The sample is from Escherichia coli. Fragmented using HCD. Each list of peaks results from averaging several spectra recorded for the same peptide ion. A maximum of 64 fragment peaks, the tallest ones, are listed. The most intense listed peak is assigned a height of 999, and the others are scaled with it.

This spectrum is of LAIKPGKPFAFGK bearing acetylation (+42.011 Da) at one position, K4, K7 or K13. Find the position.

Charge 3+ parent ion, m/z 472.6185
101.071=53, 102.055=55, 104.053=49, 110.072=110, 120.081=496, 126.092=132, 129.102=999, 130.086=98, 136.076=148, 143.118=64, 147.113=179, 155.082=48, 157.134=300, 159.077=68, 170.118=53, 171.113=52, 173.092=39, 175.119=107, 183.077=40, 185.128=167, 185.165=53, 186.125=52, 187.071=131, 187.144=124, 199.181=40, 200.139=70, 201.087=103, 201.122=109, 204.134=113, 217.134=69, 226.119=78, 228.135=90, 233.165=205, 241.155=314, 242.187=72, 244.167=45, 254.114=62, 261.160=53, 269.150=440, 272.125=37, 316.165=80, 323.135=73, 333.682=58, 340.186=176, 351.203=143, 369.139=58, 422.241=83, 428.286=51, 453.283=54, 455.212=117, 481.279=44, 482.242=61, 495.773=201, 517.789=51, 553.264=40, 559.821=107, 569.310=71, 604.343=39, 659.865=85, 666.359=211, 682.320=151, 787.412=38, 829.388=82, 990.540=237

Placement on K7 fits y9 2+ at 495.773 and y9 at 990.540; placement on K4 does not. Fits K7, not K13: y1 at 147.113, y3 at 351.203 and y6 at 666.359. The modification is located at K7, i.e. LAIKPGK(ac)PFAFGK.

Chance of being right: 99%
Peak labels: {"y1-H2O": 129.102, "F immonium": 120.081, "a2": 157.134, "y9": 990.540, "y6": 666.359, "y9 2+": 495.773, "y1": 147.113, "b2": 185.128, "y3": 351.203, "K(ac)-NH3 immonium": 126.092, "y2": 204.134, "y10 2+": 559.821, "y1-NH3": 130.086, "y4": 422.241, "PFA internal": 316.165, "y5": 569.310, "K(ac) immonium": 143.118, "y6 2+": 333.682, "KPGK(ac) internal": 453.283, "y2-H2O": 186.125}